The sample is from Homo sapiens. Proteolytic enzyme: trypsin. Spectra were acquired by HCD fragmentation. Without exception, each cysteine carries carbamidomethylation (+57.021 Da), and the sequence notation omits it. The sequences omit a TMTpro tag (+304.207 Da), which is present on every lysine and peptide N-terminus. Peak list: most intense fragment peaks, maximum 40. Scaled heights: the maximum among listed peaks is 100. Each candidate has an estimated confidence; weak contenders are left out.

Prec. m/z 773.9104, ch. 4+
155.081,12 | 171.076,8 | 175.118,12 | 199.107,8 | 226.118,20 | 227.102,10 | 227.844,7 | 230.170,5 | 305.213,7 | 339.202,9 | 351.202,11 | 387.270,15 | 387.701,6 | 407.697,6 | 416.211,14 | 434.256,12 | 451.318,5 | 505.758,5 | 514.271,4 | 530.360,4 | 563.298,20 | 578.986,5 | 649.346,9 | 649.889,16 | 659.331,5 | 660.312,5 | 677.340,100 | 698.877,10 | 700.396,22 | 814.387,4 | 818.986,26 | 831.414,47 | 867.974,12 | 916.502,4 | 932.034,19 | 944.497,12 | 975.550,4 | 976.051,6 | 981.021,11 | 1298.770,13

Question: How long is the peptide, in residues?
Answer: 22 residues in total.

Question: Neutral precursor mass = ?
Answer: With 1.00728 as the proton mass, (m/z − 1.00728) × 4 = 3091.612 Da.

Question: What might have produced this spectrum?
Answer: EENPGLTSPEPQLPKS(ph)PTDLVR
P(correct): 0.99

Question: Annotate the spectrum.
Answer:
- y1, 175.118
- y3, 387.270
- y6, 700.396
- y9^2, 698.877
- y12^2, 867.974
- y12^3, 578.986
- y14^2, 981.021
- b1, 434.256
- b2, 563.298
- b3, 677.340
- b5, 831.414
- b6, 944.497
- y9-H3PO4, 1298.770
- y9-H3PO4^2, 649.889
- y12-H3PO4^2, 818.986
- y14-H3PO4^2, 932.034
- y15-H3PO4^2, 975.550
- b3-H2O, 659.331
- b3-NH3, 660.312
- b5-NH3, 814.387
- a3, 649.346
- a6, 916.502
- int. PG, 155.081
- int. PT, 199.107
- int. PQ, 226.118
- int. PE, 227.102
- int. PQL, 339.202
- int. PK, 530.360
- intact tag, 305.213
- y15-H3PO4^2 iso1, 976.051

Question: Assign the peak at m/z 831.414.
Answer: The ion b5 accounts for m/z 831.414: the first 5 residues (EENPG), charge 1+.

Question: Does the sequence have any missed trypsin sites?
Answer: Cleavage did not occur after K15; the total is 1.